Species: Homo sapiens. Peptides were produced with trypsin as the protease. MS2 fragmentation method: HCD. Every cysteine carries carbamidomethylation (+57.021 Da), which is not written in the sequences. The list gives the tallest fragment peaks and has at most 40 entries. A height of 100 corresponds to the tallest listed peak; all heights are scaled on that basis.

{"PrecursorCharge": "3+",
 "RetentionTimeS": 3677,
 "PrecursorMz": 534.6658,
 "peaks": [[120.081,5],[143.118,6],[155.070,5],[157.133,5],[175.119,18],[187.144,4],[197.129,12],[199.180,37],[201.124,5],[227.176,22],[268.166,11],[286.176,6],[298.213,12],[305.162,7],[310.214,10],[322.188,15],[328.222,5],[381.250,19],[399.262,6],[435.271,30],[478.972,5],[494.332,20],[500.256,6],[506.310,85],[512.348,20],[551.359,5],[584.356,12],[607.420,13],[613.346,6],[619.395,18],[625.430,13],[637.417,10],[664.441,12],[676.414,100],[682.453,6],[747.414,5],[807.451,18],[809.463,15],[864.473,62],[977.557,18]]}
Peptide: LIALTLLGMGLALFR (prob. 98%)
Mods: none
Molecular formula: C76H132N18O17S
Calculated mass: 1600.9739 Da
Precursor mass error: +1.1 ppm
Observed mass: 1600.976 Da
Order not fixed by the main ion series: L4-T5
Ions assigned: 120.081 [imm. F], 175.119 [y1], 199.180 [a2], 227.176 [b2], 268.166 [internal-ALT-18], 286.176 [internal-ALT], 298.213 [b3], 305.162 [y2-17], 310.214 [internal-LTL-18], 322.188 [y2], 328.222 [internal-LTL], 399.262 [internal-IALT], 435.271 [y3], 494.332 [b5-18], 506.310 [y4], 512.348 [b5], 607.420 [b6-18], 619.395 [y5], 625.430 [b6], 676.414 [y6], 807.451 [y7], 864.473 [y8], 977.557 [y9]